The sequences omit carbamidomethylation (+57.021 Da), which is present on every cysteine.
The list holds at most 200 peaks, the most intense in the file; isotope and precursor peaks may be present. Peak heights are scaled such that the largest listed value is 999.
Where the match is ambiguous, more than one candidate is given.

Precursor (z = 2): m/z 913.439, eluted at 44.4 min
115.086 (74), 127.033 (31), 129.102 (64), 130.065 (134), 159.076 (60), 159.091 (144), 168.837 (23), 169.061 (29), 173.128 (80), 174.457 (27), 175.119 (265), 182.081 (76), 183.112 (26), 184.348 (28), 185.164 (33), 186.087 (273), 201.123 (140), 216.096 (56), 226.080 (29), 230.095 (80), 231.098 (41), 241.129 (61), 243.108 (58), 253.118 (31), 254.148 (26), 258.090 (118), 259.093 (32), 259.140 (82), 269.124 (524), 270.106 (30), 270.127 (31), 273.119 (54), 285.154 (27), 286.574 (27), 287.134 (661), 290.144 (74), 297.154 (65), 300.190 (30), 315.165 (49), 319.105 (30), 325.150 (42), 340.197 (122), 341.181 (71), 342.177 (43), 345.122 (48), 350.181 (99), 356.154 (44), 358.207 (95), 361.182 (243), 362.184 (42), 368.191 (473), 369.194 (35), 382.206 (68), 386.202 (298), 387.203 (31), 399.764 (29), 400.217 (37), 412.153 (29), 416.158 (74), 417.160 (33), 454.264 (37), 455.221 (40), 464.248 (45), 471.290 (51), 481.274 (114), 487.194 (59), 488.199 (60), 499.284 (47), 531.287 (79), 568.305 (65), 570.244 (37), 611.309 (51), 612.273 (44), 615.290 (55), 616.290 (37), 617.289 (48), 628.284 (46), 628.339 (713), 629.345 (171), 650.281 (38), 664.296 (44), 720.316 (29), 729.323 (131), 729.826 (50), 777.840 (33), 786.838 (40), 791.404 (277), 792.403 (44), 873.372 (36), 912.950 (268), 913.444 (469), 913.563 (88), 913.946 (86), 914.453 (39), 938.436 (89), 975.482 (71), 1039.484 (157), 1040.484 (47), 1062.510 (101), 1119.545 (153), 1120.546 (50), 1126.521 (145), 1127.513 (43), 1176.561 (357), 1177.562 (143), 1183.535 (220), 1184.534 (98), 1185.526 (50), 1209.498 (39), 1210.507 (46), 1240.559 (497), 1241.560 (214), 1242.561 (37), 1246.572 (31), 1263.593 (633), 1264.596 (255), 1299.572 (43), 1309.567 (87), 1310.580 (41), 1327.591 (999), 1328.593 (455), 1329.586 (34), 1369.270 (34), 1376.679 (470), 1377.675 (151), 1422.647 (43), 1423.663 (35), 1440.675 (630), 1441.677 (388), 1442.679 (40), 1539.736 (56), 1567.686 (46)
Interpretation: ANTVLSGGSTM(+15.99)YPGIADR
Chance of being right: 0.99
Modifications: oxidation on M11
Formula: C76H124N22O28S
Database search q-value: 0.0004
Observed mass: 1824.863 Da
Termini: one end was not made by the enzyme
Residues whose order the peaks leave open: A1-N2, G14-I15
Labelled peaks:
175.119 y1
290.144 y2
361.182 y3
531.287 y5
628.339 y6
791.404 y7
938.436 y8
1039.484 y9
1126.521 y10
1183.535 y11
1240.559 y12
1327.591 y13
664.296 y13 2+
1440.675 y14
1539.736 y15
186.087 b2
287.134 b3
386.202 b4
499.284 b5
273.119 y2-NH3
611.309 y6-NH3
975.482 y9-CH4SO
1119.545 y11-CH4SO
1176.561 y12-CH4SO
612.273 y12-NH3 2+
1263.593 y13-CH4SO
1376.679 y14-CH4SO
169.061 b2-NH3
269.124 b3-H2O
270.106 b3-NH3
368.191 b4-H2O
481.274 b5-H2O
568.305 b6-H2O
259.140 a3
358.207 a4
471.290 a5
913.444 p 2+
173.128 internal TV-CO
183.112 internal TV-H2O
201.123 internal TV
216.096 internal NT
297.154 internal NTV-H2O
300.190 internal VLS
315.165 internal NTV
412.153 internal TM(+15.99)Y
270.127 b3-H2O isotope
362.184 y3 isotope
369.194 b4-H2O isotope
387.203 b4 isotope
629.345 y6 isotope
792.403 y7 isotope
913.946 p 2+ isotope
914.453 p 2+ 2nd isotope
1040.484 y9 isotope
1120.546 y11-CH4SO isotope
1177.562 y12-CH4SO isotope
1184.534 y11 isotope
1241.560 y12 isotope
1242.561 y12 2nd isotope
1264.596 y13-CH4SO isotope
1328.593 y13 isotope
1329.586 y13 2nd isotope
1377.675 y14-CH4SO isotope
1441.677 y14 isotope
1442.679 y14 2nd isotope

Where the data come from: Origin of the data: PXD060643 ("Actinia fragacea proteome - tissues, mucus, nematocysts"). Source organism: Actinia fragacea. Sample details: material: nematocysts; extract: SDT buffer protein extract, trypsin digest. The proteins were cleaved with trypsin. For these measurements the instrument was Q Exactive HF.